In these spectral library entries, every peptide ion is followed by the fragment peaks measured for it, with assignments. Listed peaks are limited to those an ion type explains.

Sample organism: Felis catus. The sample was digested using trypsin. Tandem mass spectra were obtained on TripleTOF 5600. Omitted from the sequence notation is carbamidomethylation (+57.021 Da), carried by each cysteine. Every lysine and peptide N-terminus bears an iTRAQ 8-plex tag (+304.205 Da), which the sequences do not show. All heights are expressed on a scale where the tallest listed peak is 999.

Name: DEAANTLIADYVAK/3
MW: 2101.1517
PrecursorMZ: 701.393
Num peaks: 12
136.076 770 immonium Y
305.209 341 whole tag
420.236 299 b1
451.314 999 y1
522.344 556 y2
620.312 221 b3
691.348 340 b4
805.381 214 b5
888.420 227 b6-18
899.497 247 y5
906.437 500 b6
952.520 164 y6-18
ID confidence: 0.90